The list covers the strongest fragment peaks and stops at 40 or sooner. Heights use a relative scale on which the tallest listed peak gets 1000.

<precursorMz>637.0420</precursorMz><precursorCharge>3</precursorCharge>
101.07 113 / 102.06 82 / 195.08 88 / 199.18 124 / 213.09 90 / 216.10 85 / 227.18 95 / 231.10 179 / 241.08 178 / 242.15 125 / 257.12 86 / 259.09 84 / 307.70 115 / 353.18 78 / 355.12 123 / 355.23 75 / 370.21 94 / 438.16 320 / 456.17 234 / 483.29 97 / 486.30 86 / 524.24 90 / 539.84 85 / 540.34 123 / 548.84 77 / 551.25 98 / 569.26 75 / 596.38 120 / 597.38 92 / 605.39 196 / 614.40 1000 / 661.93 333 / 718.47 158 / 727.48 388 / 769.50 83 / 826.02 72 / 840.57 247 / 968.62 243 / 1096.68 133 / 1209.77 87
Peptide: EENTIILQQLLPLRTK, probability 99%
PTMs: none
Chemical formula: C85H149N23O26
Theoretical neutral mass: 1908.1044 Da
Mass error: -0.1 ppm
Intensity explained: 83%
Cleavages seen: 9 of 15
Protein: Neurolysin, mitochondrial (NLN, Q9BYT8)
Residues: 274-289
Measured neutral mass: 1908.104 Da
Order not shown by the fragments: N3-T4, P12-K16
Assigned peaks: y5+ = 614.40; y5++ = 307.70; y6+ = 727.48; y7+ = 840.57; y8+ = 968.62; y9+ = 1096.68; y9++ = 548.84; y10+ = 1209.77; y10++ = 605.39; y11++ = 661.93; y12++ = 718.47; y14++ = 826.02; b2+ = 259.09; y5-NH3+ = 597.38; y9-H2O++ = 539.84; y9-NH3++ = 540.34; b2-H2O+ = 241.08; b3-H2O+ = 355.12; b4-H2O+ = 456.17; b5-H2O+ = 569.26; a1+ = 102.06; a2+ = 231.10; II-CO internal = 199.18; NT internal = 216.10; II internal = 227.18; LQ internal = 242.15; QQ internal = 257.12; ILQ internal = 355.23; LQQ internal = 370.21; ILQQ internal = 483.29; imm Q = 101.07

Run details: The biological material was derived from Homo sapiens. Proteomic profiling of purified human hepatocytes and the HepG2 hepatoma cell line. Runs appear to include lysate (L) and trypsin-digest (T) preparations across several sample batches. Recorded for this sample: method: Q Exactive, LC-MS/MS. Proteins were proteolysed with trypsin. Fragmentation type: HCD.